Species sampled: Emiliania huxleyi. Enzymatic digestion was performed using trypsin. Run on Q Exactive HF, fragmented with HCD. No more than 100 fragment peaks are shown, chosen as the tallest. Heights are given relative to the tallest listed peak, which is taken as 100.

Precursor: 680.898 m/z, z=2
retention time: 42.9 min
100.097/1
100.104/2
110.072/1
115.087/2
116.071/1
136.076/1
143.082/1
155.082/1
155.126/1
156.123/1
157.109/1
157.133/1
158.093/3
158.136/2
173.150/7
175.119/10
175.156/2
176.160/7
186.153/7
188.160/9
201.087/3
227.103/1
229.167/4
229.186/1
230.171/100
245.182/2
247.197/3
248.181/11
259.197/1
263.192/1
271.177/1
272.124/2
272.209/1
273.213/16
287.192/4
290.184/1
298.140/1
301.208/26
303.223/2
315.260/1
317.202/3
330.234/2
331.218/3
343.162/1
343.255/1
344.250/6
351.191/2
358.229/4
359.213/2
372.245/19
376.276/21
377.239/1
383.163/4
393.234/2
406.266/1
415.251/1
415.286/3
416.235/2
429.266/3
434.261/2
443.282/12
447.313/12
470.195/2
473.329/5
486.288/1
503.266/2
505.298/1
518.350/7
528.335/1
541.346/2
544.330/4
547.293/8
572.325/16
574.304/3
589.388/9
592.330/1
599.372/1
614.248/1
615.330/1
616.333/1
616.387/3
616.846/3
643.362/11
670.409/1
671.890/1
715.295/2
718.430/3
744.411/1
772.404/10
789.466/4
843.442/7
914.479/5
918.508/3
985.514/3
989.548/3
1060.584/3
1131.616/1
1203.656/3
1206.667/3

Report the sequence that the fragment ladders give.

The precursor m/z of 680.898 at charge 2+ translates to a neutral mass of 1359.781 Da.

y series, read from the C-terminus, beginning at water plus a proton (19.018):
y1 376.276: +357.258 = K(+229.16)
y2 447.313: +71.037 = A
y3 518.350: +71.037 = A
y4 589.388: +71.038 = A
y5 718.430: +129.042 = E
y6 789.466: +71.036 = A
y7 918.508: +129.042 = E
y8 989.548: +71.040 = A
y9 1060.584: +71.036 = A
MH+ exceeds the last y ion by 300.20, corresponding to A with the terminal +229.16

b fragments, read from the N-terminus, starting with one proton (1.007):
b1 301.208: +300.201 = A with the terminal +229.16
b2 372.245: +71.037 = A
b3 443.282: +71.037 = A
b4 572.325: +129.043 = E
b5 643.362: +71.037 = A
b6 772.404: +129.042 = E
b7 843.442: +71.038 = A
b8 914.479: +71.037 = A
b9 985.514: +71.035 = A
From the last b ion to the whole peptide (MH+ - H2O): 357.26 = K(+229.16)

Peptide: [TMT6plex]-AAAEAEAAAK[TMT6plex] | calculated mass: 1359.776 Da.

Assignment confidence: near certain
Fragment matches: 230.171 (tag ion), 301.208 (b1+), 376.276 (y1+), 372.245 (b2+), 273.213 (a1+), 572.325 (b4+), 443.282 (b3+), 447.313 (y2+), 643.362 (b5+), 772.404 (b6+), 589.388 (y4+), 518.350 (y3+), 843.442 (b7+), 344.250 (a2+), 914.479 (b8+), 789.466 (y6+), 544.330 (a4+), 201.087 (int AE), 415.286 (a3+), 718.430 (y5+), 918.508 (y7+), 1060.584 (y9+), 985.514 (b9+), 989.548 (y8+), 272.124 (int AAE), 115.087 (int AA-CO), 143.082 (int AA), 343.162 (int AAEA), 744.411 (a6+), 671.890 (prec-H2O++)